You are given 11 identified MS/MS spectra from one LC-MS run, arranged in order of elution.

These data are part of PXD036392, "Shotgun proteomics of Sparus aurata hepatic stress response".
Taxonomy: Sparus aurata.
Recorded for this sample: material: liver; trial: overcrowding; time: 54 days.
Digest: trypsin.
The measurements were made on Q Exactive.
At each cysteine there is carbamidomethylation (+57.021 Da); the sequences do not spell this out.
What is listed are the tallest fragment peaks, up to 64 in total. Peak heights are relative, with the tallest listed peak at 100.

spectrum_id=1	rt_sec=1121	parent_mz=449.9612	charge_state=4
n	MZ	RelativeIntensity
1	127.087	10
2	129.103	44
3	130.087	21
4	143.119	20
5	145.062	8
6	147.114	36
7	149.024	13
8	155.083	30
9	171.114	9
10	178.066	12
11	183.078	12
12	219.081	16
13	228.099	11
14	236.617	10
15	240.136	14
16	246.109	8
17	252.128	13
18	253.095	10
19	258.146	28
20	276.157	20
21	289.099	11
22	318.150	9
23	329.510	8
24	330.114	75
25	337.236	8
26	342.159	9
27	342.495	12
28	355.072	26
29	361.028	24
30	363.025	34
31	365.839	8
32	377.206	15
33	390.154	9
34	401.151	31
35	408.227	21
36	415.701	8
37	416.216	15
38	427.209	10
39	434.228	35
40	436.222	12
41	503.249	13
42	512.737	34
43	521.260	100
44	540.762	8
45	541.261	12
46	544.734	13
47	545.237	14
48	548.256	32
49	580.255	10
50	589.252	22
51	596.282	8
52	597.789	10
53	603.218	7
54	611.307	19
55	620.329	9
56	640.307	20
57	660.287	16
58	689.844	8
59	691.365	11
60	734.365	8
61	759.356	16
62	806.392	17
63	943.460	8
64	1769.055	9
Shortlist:
1. EAM[Oxidation]AVAQHHDAVSGTEK | 0.99
PTMs: oxidation on M3
Calculated monoisotopic mass: 1795.8159 Da
Precursor error: -0.1 ppm
Backbone bonds with an ion: 12 of 16
Matched peaks:
  129.10 y1-H2O
  130.09 y1-NH3
  143.12 int AV-CO
  145.06 int SG
  147.11 y1
  171.11 int AV
  183.08 b2-H2O
  219.08 int AM[Oxidation]
  228.10 int SGT-H2O
  246.11 int SGT
  252.13 y5-H2O++
  253.10 int HD
  258.15 y2-H2O
  276.16 y2
  318.15 int M[Oxidation]AV
  330.11 b3-H2O
  377.21 y3
  390.15 int HHD
  401.15 b4-H2O
  416.22 y4-H2O
  427.21 y12+++
  434.23 y4
  503.25 y5-H2O
  521.26 y5
  540.76 y10++
  544.73 b10-H2O++
  545.24 b10-H2O++ isotope
  580.26 b11-H2O++
  596.28 y11-NH3++
  620.33 y6
  640.31 y12++
  689.84 y13++
  691.37 y7
  806.39 y8
  943.46 y9

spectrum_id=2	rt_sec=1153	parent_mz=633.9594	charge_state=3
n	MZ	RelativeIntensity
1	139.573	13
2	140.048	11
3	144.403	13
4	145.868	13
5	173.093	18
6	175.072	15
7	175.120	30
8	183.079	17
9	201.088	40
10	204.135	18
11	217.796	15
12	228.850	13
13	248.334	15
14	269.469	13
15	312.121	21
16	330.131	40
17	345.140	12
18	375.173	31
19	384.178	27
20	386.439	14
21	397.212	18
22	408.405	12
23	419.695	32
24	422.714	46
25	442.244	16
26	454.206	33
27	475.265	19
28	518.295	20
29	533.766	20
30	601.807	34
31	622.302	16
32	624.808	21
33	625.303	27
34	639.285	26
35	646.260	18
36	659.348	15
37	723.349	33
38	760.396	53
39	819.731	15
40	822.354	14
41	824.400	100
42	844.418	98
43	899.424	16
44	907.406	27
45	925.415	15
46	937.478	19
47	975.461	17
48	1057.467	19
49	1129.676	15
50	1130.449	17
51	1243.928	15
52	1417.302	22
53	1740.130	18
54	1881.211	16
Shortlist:
1. ERHTDQASMPDNTAAQK | 0.90
PTMs: none
Calculated monoisotopic mass: 1898.8541 Da
Precursor error: +1.2 ppm
Backbone bonds with an ion: 6 of 16
Matched peaks:
  345.14 int TDQ
  375.17 b6-H2O++
  384.18 b6++
  419.70 b7++
  422.71 y8++
  454.21 b8-H2O++
  518.30 y5
  639.29 b5
  844.42 y8
  907.41 b8-H2O
  925.42 b8
  975.46 y9

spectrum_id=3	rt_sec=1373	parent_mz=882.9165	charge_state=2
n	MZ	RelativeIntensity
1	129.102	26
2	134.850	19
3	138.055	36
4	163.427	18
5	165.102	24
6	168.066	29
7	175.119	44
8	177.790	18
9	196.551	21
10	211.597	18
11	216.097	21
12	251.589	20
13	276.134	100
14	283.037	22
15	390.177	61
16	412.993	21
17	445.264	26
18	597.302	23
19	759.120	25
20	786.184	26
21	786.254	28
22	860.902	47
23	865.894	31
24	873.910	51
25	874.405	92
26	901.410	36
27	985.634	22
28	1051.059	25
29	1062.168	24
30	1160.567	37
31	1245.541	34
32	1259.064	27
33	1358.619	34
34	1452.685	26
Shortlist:
1. FQNINTENTEENRR | 0.90
PTMs: none
Calculated monoisotopic mass: 1763.8187 Da
Precursor error: -0.1 ppm
Backbone bonds with an ion: 4 of 13
Matched peaks:
  175.12 y1
  216.10 int NT
  276.13 b2
  390.18 b3
  445.26 y3
  873.91 precursor-H2O++
  874.41 precursor-NH3++
  901.41 y7-NH3
  1245.54 y10-NH3
  1358.62 y11-NH3

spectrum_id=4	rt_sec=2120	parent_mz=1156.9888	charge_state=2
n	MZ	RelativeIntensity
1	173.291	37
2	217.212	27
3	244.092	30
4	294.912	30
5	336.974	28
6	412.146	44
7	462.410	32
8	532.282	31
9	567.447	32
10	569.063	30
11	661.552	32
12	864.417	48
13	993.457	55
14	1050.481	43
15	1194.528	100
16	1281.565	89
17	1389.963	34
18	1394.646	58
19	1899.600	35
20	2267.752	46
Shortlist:
1. EGGGESGETDLSGSGESSASAAASGR | 0.90
PTMs: none
Calculated monoisotopic mass: 2311.9636 Da
Precursor error: -0.3 ppm
Backbone bonds with an ion: 8 of 25
Matched peaks:
  244.09 b3
  412.15 b5-H2O
  532.28 y6
  864.42 y10
  993.46 y11
  1050.48 y12
  1194.53 y14
  1281.57 y15
  1394.65 y16

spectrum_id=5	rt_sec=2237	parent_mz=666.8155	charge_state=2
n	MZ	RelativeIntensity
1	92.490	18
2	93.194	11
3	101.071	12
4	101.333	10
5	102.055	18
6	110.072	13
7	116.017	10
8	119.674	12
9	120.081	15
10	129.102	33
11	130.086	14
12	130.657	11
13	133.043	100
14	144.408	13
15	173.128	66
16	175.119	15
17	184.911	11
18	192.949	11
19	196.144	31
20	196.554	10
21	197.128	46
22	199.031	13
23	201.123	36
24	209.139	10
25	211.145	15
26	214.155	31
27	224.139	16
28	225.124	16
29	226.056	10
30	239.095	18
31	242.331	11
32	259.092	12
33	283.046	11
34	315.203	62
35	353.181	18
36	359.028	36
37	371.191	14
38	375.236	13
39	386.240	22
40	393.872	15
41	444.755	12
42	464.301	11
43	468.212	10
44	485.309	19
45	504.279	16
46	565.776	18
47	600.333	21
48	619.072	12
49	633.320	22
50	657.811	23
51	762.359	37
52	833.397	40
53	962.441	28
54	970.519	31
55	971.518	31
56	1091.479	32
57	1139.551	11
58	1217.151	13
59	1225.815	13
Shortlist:
1. QLEEAEEEVTR | 0.99
PTMs: none
Calculated monoisotopic mass: 1331.6205 Da
Precursor error: -3.0 ppm
Backbone bonds with an ion: 8 of 10
Matched peaks:
  101.07 a1
  102.06 Imm-E
  175.12 y1
  214.16 a2
  224.14 b2-H2O
  225.12 b2-NH3
  353.18 b3-H2O
  371.19 b3
  375.24 y3
  504.28 y4
  633.32 y5
  657.81 precursor-H2O++
  762.36 y6
  833.40 y7
  962.44 y8
  1091.48 y9

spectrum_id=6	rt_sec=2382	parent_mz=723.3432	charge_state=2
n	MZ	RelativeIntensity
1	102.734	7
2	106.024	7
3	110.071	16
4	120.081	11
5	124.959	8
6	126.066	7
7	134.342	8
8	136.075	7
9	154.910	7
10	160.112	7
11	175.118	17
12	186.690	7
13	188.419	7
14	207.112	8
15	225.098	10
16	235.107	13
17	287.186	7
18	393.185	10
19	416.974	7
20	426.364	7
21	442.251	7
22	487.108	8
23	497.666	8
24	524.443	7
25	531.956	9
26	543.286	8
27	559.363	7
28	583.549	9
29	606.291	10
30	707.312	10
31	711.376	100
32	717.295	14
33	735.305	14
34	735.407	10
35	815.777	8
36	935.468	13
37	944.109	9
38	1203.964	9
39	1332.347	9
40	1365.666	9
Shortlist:
1. SFFESHPAPAAER | 0.90
PTMs: none
Calculated monoisotopic mass: 1444.6735 Da
Precursor error: -1.2 ppm
Backbone bonds with an ion: 5 of 12
Matched peaks:
  110.07 Imm-H
  120.08 Imm-F
  175.12 y1
  207.11 a2
  225.10 int SH
  235.11 b2
  393.19 int SHPA
  543.29 y5
  606.29 y11++
  707.31 a6
  711.38 y7
  717.30 b6-H2O
  735.31 b6
  935.47 y9

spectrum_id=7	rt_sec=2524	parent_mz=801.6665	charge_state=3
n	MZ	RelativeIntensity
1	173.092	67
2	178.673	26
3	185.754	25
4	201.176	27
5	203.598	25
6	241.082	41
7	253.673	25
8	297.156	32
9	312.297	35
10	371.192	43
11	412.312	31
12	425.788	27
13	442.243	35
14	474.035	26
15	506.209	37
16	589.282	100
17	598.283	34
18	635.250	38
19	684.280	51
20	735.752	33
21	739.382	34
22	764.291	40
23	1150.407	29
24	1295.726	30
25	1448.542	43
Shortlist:
1. TAVPAQEEEPAEEEEEEDEDK | 0.90
PTMs: none
Calculated monoisotopic mass: 2401.9769 Da
Precursor error: +0.3 ppm
Backbone bonds with an ion: 5 of 20
Matched peaks:
  173.09 b2
  297.16 int PAQ
  506.21 y4
  635.25 y5
  684.28 int PAQEEE
  764.29 y6
  1448.54 y12

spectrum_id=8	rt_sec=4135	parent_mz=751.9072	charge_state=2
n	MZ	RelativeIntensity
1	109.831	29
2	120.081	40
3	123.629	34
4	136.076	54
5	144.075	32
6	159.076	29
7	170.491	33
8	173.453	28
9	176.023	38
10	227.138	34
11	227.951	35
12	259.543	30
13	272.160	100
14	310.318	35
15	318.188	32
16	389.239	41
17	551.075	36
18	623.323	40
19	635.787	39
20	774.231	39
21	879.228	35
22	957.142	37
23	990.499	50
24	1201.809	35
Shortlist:
1. TGLIQGSGTAEVELK | 0.90
PTMs: none
Calculated monoisotopic mass: 1501.7988 Da
Precursor error: +0.7 ppm
Backbone bonds with an ion: 4 of 14
Matched peaks:
  159.08 b2
  272.16 b3
  389.24 y3
  990.50 y10

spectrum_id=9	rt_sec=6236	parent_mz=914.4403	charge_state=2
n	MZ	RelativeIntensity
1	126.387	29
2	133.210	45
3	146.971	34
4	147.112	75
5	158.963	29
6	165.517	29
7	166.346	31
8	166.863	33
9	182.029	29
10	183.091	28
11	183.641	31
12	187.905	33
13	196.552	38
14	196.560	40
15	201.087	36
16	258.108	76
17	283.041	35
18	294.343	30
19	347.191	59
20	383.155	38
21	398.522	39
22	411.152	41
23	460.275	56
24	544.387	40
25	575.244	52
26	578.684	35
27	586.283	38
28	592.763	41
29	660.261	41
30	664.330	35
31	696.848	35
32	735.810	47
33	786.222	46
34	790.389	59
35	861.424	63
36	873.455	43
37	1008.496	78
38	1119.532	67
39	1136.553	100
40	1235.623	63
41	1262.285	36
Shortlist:
1. STGEAFVQFASQDIAEK | 0.99
PTMs: none
Calculated monoisotopic mass: 1826.8687 Da
Precursor error: -1.4 ppm
Backbone bonds with an ion: 8 of 16
Matched peaks:
  147.11 y1
  258.11 int GEA
  347.19 y3
  460.28 y4
  575.24 b6-H2O
  790.39 y7
  861.42 y8
  1008.50 y9
  1119.53 y10-NH3
  1136.55 y10
  1235.62 y11

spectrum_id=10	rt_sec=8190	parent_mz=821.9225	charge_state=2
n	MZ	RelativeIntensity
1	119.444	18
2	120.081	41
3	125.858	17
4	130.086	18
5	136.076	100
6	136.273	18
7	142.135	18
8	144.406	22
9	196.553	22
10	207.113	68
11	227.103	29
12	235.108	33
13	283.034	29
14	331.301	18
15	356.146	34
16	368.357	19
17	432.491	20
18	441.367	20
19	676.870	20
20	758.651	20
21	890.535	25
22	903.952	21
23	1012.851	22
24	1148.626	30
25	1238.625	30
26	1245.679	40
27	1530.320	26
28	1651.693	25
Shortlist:
1. SFYPEEISSMVLIK | 0.90
PTMs: none
Calculated monoisotopic mass: 1641.8324 Da
Precursor error: -1.2 ppm
Backbone bonds with an ion: 4 of 13
Matched peaks:
  120.08 Imm-F
  130.09 y1-NH3
  136.08 Imm-Y
  207.11 a2
  227.10 int PE
  235.11 b2
  356.15 int PEE
  890.54 y8
  1148.63 y10
  1245.68 y11

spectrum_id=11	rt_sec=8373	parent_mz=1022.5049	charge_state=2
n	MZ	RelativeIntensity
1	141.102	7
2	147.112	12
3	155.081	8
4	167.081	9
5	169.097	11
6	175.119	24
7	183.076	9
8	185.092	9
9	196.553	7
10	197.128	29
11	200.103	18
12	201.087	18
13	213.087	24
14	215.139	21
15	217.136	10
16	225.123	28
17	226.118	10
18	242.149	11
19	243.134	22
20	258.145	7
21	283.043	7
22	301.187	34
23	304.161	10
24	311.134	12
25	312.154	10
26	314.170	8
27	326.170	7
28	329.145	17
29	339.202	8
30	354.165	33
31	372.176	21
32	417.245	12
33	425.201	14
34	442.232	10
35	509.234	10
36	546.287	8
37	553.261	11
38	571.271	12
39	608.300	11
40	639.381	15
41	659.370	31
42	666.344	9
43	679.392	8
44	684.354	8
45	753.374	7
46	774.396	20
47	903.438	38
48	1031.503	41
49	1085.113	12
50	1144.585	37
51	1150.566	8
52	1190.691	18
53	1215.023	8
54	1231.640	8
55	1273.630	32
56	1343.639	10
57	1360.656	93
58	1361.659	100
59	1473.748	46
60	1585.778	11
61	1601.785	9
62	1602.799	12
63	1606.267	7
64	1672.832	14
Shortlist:
1. ELEAQLSELQEDLELER | 0.99
PTMs: none
Calculated monoisotopic mass: 2043.0008 Da
Precursor error: -2.7 ppm
Backbone bonds with an ion: 15 of 16
Matched peaks:
  175.12 y1
  183.08 int EA-H2O
  200.10 int AQ
  201.09 int EA
  215.14 a2
  225.12 b2-H2O
  242.15 int QL
  243.13 b2
  304.16 y2
  311.13 int EAQ-H2O
  314.17 int LEA
  329.15 int EAQ
  354.17 b3-H2O
  372.18 b3
  417.25 y3
  425.20 b4-H2O
  442.23 int LEAQ
  546.29 y4
  553.26 b5-H2O
  571.27 b5
  659.37 y5
  666.34 b6-H2O
  684.35 b6
  753.37 b7-H2O
  774.40 y6
  903.44 y7
  1031.50 y8
  1144.59 y9
  1273.63 y10
  1343.64 y11-NH3
  1360.66 y11
  1361.66 y11 isotope
  1473.75 y12
  1601.79 y13
  1602.80 y13 isotope
  1672.83 y14